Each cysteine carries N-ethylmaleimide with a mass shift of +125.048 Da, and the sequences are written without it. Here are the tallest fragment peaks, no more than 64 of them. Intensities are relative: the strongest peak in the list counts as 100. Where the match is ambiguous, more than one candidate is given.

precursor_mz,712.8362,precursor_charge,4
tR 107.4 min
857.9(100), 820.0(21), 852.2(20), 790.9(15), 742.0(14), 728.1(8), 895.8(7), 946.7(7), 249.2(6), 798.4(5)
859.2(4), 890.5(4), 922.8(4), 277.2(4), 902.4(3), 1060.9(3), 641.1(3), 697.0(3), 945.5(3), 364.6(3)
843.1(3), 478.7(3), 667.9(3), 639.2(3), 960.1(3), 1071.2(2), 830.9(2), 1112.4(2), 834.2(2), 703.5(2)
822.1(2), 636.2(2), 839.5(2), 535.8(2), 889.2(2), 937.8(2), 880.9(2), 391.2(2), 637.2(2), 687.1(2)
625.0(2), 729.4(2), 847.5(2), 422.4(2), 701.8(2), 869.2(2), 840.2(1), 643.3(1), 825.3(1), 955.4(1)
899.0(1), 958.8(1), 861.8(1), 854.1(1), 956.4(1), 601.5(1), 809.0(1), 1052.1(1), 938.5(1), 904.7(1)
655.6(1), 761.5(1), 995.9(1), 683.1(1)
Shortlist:
- YLNSFDAQELASHAMVDIDPEFAHK: 99%
Modified residues: none; Chemical formula: C127H186N32O41S; Error: -0.6 ppm; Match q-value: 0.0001; Measured neutral mass: 2847.316 Da; Residues whose order the peaks leave open: Y1-L2, D6-L10, A11-V16, I18-D19, P20-K25
Fragment assignments:
857.9(100) = y23+++, 820.0(21) = y22+++, 852.2(20) = y23-H2O+++, 790.9(15) = y21+++, 742.0(14) = y20+++, 728.1(8) = y6, 895.8(7) = ?, 946.7(7) = ?, 249.2(6) = a2, 798.4(5) = ?
859.2(4) = ?, 890.5(4) = ?, 922.8(4) = ?, 277.2(4) = b2, 902.4(3) = ?, 1060.9(3) = b19++, 641.1(3) = ?, 697.0(3) = ?, 945.5(3) = ?, 364.6(3) = y6++
843.1(3) = ?, 478.7(3) = y8++, 667.9(3) = ?, 639.2(3) = ?, 960.1(3) = ?, 1071.2(2) = y9, 830.9(2) = ?, 1112.4(2) = y20++, 834.2(2) = y15++, 703.5(2) = ?
822.1(2) = ?, 636.2(2) = ?, 839.5(2) = ?, 535.8(2) = ?, 889.2(2) = b16++, 937.8(2) = ?, 880.9(2) = ?, 391.2(2) = ?, 637.2(2) = ?, 687.1(2) = ?
625.0(2) = ?, 729.4(2) = ?, 847.5(2) = ?, 422.4(2) = ?, 701.8(2) = ?, 869.2(2) = ?, 840.2(1) = ?, 643.3(1) = ?, 825.3(1) = ?, 955.4(1) = ?
899.0(1) = ?, 958.8(1) = ?, 861.8(1) = ?, 854.1(1) = ?, 956.4(1) = ?, 601.5(1) = ?, 809.0(1) = ?, 1052.1(1) = ?, 938.5(1) = ?, 904.7(1) = ?
655.6(1) = ?, 761.5(1) = ?, 995.9(1) = ?, 683.1(1) = ?

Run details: Digestion: trypsin. Spectra were recorded on Orbitrap Fusion Lumos using CID fragmentation. The fragment scans are low resolution (about ±0.5 m/z).